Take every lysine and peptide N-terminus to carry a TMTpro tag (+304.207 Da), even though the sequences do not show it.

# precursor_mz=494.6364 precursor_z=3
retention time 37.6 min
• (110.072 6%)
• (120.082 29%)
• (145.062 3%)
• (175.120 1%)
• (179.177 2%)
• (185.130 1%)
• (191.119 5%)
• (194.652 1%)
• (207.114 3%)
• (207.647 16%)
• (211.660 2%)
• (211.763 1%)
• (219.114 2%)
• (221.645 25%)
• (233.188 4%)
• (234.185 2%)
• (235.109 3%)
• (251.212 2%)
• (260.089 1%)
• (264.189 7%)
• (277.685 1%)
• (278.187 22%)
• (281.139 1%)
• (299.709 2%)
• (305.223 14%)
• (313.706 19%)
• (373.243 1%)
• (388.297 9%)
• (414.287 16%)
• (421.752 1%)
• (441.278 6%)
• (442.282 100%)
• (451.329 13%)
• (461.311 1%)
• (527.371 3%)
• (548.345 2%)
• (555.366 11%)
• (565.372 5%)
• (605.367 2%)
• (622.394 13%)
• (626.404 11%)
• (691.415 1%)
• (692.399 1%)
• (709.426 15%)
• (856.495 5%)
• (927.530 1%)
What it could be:
  HIAFSGNK: 99%
Molecular formula: C55[13C]14H110N14[15N]4O17 | Theoretical neutral mass: 1480.8647 Da | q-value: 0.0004 | Protein's organism: Mus musculus | Stretches of unproven order: none
Peak assignments:
- 442.282: b1
- 120.082: immonium F
- 221.645: b1^2
- 278.187: b2^2
- 313.706: b3^2
- 414.287: a1
- 709.426: y4
- 622.394: y3
- 451.329: y1
- 626.404: b3
- 555.366: b2
- 110.072: immonium H
- 856.495: y5
- 565.372: y2
- 191.119: int(AF-28)
- 527.371: a2
- 145.062: int(SG)
- 605.367: y3-17
- 548.345: y2-17
- 219.114: int(AF)
- 691.415: y4-18
- 692.399: y4-17
- 927.530: y6
- 421.752: b5-18^2
- 185.130: int(IA)

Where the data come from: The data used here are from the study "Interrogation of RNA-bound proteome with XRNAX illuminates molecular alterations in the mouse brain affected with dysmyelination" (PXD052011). The sample was prepared from Mus musculus. The peptides come from proteins digested with trypsin. MS instrument: Q Exactive HF-X | fragmentation: HCD.